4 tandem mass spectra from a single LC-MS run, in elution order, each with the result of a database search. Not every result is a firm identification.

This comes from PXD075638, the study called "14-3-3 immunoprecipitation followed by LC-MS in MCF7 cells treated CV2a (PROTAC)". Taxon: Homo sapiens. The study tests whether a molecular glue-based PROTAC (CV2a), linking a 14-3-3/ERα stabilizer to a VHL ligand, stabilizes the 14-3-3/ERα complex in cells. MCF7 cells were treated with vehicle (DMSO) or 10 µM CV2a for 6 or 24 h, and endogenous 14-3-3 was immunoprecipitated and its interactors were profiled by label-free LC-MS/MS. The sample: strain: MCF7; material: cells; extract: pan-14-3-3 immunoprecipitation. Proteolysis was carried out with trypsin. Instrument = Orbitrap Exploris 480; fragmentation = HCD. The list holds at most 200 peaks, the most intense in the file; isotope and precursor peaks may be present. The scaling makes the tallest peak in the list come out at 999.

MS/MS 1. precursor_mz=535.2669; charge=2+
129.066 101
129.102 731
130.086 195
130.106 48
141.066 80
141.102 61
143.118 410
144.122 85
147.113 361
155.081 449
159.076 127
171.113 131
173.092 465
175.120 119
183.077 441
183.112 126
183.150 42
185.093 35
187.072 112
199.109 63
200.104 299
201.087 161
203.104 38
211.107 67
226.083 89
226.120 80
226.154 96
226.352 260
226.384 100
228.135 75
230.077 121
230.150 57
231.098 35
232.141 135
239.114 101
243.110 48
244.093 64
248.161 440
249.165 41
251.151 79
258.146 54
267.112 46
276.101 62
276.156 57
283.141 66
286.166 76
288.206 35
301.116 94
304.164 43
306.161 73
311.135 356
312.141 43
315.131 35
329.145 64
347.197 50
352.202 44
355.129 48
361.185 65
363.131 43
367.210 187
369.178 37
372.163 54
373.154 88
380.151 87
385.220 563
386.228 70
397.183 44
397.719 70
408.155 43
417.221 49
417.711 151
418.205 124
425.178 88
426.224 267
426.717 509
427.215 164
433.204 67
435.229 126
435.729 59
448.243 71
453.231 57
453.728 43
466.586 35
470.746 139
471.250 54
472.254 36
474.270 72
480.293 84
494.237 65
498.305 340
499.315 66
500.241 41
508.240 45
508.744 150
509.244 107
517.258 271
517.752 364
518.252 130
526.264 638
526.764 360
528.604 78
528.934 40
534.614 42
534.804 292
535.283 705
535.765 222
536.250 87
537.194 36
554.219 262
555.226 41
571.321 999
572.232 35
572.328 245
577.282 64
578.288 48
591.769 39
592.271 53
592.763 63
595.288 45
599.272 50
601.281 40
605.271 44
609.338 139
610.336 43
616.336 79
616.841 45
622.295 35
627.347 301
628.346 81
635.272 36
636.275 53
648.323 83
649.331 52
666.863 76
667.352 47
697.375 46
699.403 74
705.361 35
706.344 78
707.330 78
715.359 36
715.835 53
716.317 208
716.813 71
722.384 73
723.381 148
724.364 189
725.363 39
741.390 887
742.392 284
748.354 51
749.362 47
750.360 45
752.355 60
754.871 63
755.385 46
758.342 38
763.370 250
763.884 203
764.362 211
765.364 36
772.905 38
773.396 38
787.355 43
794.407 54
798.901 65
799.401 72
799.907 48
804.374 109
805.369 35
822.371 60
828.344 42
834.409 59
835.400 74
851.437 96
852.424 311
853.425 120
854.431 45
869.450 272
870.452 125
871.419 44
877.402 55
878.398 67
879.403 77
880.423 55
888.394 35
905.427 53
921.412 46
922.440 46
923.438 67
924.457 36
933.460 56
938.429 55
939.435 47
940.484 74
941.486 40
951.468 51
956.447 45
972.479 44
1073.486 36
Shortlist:
#1 EAQNEIHTK (prob. 0.99)
Theoretical neutral mass: 1068.5200 Da
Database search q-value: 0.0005
Labelled peaks: 147.113 is y1, 248.161 is y2, 385.220 is y3, 498.305 is y4, 627.347 is y5, 741.390 is y6, 869.450 is y7, 435.229 is y7^2+, 940.484 is y8, 470.746 is y8^2+, 201.087 is b2, 329.145 is b3, 572.232 is b5, 822.371 is b7, 129.102 is y1-18, 130.086 is y1-17, 230.150 is y2-18, 367.210 is y3-18, 480.293 is y4-18, 609.338 is y5-18, 723.381 is y6-18, 724.364 is y6-17, 851.437 is y7-18, 852.424 is y7-17, 426.224 is y7-18^2+, 426.717 is y7-17^2+, 183.077 is b2-18, 311.135 is b3-18, 425.178 is b4-18, 554.219 is b5-18, 173.092 is a2, 526.264 is precursor-18^2+, 200.104 is internal-AQ, 226.083 is internal-NE-18, 239.114 is internal-HT, 243.110 is internal-QN, 244.093 is internal-NE, 251.151 is internal-IH, 494.237 is internal-NEIH, 130.106 is y1-18 M+1, 249.165 is y2 M+1, 312.141 is b3-18 M+1, 427.215 is y7-17^2+ M+1, 435.729 is y7^2+ M+1, 471.250 is y8^2+ M+1, 526.764 is precursor-18^2+ M+1, 555.226 is b5-18 M+1, 610.336 is y5-18 M+1, 628.346 is y5 M+1, 725.363 is y6-17 M+1, 742.392 is y6 M+1, 853.425 is y7-17 M+1, 854.431 is y7-17 M+2, 870.452 is y7 M+1, 941.486 is y8 M+1

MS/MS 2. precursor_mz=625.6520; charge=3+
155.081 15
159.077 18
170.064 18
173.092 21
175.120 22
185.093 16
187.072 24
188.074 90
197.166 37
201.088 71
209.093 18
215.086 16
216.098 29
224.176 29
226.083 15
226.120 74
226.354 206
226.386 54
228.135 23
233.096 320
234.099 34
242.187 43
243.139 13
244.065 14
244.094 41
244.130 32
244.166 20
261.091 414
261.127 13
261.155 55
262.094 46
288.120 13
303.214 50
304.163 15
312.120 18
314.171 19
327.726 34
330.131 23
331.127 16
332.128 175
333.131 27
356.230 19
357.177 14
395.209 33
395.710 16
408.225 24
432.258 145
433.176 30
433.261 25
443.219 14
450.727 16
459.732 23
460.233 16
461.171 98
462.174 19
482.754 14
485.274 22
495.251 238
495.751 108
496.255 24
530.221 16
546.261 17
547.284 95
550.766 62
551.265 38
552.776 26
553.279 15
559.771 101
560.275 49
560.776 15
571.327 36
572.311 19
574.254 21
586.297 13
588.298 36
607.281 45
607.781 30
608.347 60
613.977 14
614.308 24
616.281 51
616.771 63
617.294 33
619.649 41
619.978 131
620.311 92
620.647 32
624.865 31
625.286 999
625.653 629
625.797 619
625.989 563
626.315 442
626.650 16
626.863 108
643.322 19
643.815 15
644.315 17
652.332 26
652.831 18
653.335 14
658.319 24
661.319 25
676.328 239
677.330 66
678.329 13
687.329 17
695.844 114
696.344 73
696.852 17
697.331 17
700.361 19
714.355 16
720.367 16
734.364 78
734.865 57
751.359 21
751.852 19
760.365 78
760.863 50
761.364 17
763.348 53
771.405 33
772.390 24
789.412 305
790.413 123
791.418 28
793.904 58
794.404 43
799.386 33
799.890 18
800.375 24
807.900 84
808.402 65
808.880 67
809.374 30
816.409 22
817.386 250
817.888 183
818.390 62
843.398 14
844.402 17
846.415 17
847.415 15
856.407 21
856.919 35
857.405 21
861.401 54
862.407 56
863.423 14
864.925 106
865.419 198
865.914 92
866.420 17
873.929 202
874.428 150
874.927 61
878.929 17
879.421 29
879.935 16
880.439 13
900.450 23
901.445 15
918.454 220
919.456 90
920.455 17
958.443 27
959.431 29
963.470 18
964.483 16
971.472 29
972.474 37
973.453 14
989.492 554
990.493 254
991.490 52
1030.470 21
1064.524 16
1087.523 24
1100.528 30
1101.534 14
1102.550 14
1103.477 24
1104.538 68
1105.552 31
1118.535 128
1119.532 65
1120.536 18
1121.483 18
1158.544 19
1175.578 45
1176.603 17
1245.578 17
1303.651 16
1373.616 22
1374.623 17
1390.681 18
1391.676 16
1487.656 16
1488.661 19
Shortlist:
#1 KLNESQAPK[+57.0215]ADNNFNK (prob. 0.55)
#2 KLNESQAPKAD[+57.0215]NNFNK (prob. 0.10)
#3 something else (prob. 0.35)
Same sequence; the site is what is uncertain.
Labelled peaks (best match): 261.155 is y2, 408.225 is y3, 1104.538 is y9, 552.776 is y9^2+, 1175.578 is y10, 588.298 is y10^2+, 1303.651 is y11, 652.332 is y11^2+, 1390.681 is y12, 695.844 is y12^2+, 760.365 is y13^2+, 817.386 is y14^2+, 873.929 is y15^2+, 242.187 is b2, 356.230 is b3, 485.274 is b4, 243.139 is b4^2+, 572.311 is b5, 700.361 is b6, 771.405 is b7, 734.364 is b13^2+, 807.900 is b14^2+, 864.925 is b15^2+, 244.130 is y2-17, 989.492 is y8-18, 495.251 is y8-18^2+, 1087.523 is y9-17, 1158.544 is y10-17, 643.322 is y11-18^2+, 643.815 is y11-17^2+, 687.329 is y12-17^2+, 751.359 is y13-18^2+, 751.852 is y13-17^2+, 808.880 is y14-17^2+, 865.419 is y15-17^2+, 224.176 is b2-18, 799.386 is b14-17^2+, 856.407 is b15-17^2+, 619.649 is precursor-18^3+, 619.978 is precursor-17^3+, 625.653 is precursor^3+, 331.127 is internal-NES, 357.177 is internal-LNE, 697.331 is internal-PK[+57.0215]ADNN, 495.751 is y8-18^2+ M+1, 496.255 is y8-18^2+ M+2, 553.279 is y9^2+ M+1, 620.311 is precursor-17^3+ M+1, 620.647 is precursor-17^3+ M+2, 625.989 is precursor^3+ M+1, 644.315 is y11-17^2+ M+1, 652.831 is y11^2+ M+1, 653.335 is y11^2+ M+2, 696.344 is y12^2+ M+1, 734.865 is b13^2+ M+1, 760.863 is y13^2+ M+1, 761.364 is y13^2+ M+2, 799.890 is b14-17^2+ M+1, 808.402 is b14^2+ M+1, 817.888 is y14^2+ M+1, 818.390 is y14^2+ M+2, 865.914 is y15-17^2+ M+1, 866.420 is y15-17^2+ M+2, 874.428 is y15^2+ M+1, 874.927 is y15^2+ M+2, 990.493 is y8-18 M+1, 991.490 is y8-18 M+2, 1391.676 is y12 M+1

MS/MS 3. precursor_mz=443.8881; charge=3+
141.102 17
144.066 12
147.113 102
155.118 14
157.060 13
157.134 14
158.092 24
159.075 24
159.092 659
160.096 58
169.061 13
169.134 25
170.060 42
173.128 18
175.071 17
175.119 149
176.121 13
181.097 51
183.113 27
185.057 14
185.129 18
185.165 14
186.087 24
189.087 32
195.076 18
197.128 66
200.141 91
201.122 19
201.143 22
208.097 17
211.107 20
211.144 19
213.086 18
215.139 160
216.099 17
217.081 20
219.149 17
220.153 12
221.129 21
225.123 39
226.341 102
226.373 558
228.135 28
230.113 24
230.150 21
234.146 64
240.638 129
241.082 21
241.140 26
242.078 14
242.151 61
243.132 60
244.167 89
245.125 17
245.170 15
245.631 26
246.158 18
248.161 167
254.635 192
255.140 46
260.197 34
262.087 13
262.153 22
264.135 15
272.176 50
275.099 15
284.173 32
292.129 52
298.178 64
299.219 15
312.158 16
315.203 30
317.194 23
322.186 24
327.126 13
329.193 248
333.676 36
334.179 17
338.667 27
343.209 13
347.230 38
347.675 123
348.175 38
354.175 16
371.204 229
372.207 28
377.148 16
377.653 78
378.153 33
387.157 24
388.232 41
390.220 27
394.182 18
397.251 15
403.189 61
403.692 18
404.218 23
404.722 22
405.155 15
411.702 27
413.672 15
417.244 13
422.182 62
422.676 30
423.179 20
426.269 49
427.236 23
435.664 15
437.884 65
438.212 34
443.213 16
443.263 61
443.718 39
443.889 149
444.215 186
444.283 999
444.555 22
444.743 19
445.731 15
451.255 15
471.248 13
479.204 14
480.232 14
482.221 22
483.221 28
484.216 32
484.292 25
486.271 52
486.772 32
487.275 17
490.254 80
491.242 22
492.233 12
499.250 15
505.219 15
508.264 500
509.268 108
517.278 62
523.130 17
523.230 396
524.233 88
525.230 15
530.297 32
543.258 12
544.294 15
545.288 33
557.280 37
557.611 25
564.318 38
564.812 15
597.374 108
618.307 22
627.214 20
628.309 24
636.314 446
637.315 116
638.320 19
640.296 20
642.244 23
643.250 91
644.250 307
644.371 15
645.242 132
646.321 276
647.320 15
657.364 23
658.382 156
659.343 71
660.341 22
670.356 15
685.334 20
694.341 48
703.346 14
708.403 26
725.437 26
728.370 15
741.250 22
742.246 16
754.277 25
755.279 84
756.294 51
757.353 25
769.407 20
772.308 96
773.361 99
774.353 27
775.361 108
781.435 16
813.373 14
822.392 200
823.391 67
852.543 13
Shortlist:
#1 RVN[+0.9840]HWLTC[+57.0215]SR (prob. 0.90)
Theoretical neutral mass: 1328.6408 Da
Labelled peaks: 175.119 is y1, 262.153 is y2, 422.182 is y3, 523.230 is y4, 636.314 is y5, 822.392 is y6, 411.702 is y6^2+, 480.232 is y7^2+, 371.204 is b3, 508.264 is b4, 254.635 is b4^2+, 694.341 is b5, 347.675 is b5^2+, 404.218 is b6^2+, 158.092 is y1-17, 245.125 is y2-17, 405.155 is y3-17, 505.219 is y4-18, 618.307 is y5-18, 403.189 is y6-17^2+, 354.175 is b3-17, 490.254 is b4-18, 491.242 is b4-17, 245.631 is b4-18^2+, 338.667 is b5-18^2+, 445.731 is b7-18^2+, 343.209 is a3, 437.884 is precursor-18^3+, 438.212 is precursor-17^3+, 443.889 is precursor^3+, 159.092 is W immonium, 160.096 is W immonium M+1, 176.121 is y1 M+1, 348.175 is b5^2+ M+1, 372.207 is b3 M+1, 403.692 is y6-17^2+ M+1, 404.722 is b6^2+ M+1, 509.268 is b4 M+1, 524.233 is y4 M+1, 637.315 is y5 M+1, 638.320 is y5 M+2, 823.391 is y6 M+1

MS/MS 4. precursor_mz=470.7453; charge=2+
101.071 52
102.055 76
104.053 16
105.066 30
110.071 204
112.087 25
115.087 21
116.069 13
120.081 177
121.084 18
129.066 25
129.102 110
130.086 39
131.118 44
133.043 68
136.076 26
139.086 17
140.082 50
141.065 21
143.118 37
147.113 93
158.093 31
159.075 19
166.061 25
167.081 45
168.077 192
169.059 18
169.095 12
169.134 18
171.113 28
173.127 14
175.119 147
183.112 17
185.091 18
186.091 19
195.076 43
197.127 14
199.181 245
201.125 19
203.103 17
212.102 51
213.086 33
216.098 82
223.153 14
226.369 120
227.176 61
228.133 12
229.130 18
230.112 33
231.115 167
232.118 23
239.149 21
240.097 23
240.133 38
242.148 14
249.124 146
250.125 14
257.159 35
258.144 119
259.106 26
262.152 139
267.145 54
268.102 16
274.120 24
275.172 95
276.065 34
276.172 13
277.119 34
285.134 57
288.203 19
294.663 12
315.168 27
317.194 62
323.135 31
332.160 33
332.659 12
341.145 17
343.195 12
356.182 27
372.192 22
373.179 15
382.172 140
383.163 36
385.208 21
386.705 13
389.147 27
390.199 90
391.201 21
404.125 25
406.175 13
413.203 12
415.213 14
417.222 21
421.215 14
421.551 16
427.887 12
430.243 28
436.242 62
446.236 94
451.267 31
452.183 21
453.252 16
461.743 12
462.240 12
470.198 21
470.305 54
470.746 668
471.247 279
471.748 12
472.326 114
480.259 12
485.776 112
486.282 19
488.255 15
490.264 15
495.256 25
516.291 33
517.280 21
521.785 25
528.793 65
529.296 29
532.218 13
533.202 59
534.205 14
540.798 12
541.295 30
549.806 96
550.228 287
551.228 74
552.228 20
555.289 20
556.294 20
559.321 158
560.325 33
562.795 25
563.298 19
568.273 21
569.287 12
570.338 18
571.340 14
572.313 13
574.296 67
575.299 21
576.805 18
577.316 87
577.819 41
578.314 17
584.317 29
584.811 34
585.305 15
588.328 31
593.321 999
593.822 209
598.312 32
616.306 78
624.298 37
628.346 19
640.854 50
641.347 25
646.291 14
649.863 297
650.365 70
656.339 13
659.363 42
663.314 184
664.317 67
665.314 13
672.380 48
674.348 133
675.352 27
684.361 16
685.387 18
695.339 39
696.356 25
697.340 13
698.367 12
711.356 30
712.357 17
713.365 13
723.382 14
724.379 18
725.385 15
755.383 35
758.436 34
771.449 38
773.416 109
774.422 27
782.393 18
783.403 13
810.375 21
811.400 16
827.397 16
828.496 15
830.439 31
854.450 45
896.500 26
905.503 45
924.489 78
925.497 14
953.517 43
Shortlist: no confident match